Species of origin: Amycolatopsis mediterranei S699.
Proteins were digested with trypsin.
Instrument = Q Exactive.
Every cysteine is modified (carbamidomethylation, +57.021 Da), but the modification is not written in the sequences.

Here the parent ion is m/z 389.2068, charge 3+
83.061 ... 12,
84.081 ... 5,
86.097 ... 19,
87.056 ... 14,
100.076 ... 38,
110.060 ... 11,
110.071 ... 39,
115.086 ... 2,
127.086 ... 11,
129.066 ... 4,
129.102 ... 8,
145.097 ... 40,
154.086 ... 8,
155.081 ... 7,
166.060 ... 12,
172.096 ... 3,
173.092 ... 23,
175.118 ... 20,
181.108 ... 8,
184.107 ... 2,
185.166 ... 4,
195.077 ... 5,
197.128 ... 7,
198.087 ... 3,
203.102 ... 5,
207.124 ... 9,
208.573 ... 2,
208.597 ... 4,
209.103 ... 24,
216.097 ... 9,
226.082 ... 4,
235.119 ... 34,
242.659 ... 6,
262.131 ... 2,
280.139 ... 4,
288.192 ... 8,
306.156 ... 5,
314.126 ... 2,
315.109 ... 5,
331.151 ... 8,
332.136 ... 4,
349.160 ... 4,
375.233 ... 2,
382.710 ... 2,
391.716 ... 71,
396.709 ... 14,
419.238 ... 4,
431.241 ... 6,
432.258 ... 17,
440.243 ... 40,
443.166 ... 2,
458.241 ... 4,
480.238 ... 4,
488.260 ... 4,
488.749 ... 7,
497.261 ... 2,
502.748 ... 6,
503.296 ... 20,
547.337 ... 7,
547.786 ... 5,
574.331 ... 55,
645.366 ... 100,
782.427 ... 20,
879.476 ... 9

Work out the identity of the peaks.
[(175.118, "y1"), (375.233, "y3"), (432.258, "y4"), (503.296, "y5"), (574.331, "y6"), (645.366, "y7"), (782.427, "y8"), (391.716, "y8²⁺"), (879.476, "y9"), (440.243, "y9²⁺"), (497.261, "y10²⁺"), (547.786, "y11²⁺"), (173.092, "b2"), (382.710, "y8-H2O²⁺"), (431.241, "y9-H2O²⁺"), (488.260, "y10-H2O²⁺"), (488.749, "y10-NH3²⁺"), (155.081, "b2-H2O"), (145.097, "a2"), (129.066, "internal AG"), (181.108, "internal HA-CO"), (198.087, "internal TN-H2O"), (207.124, "internal PH-CO"), (209.103, "internal HA"), (216.097, "internal TN"), (235.119, "internal PH"), (280.139, "internal HAA"), (306.156, "internal PHA"), (349.160, "internal NPH"), (86.097, "imm(L/I)"), (87.056, "imm(N)"), (110.071, "imm(H)")]

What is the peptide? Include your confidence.
ATNPHAAAGSLR
Confidence in the match: 99%

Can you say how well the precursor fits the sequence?
The expected m/z is 389.2073, making the error -1.2 ppm.

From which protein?
UDP-N-acetylmuramoylalanine--D-glutamate ligase (murD, A0A9R0P231), residues 334 to 345.

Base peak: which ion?
Ion y7 is the peak at m/z 645.366: the last 7 residues (AAAGSLR), charge 1+.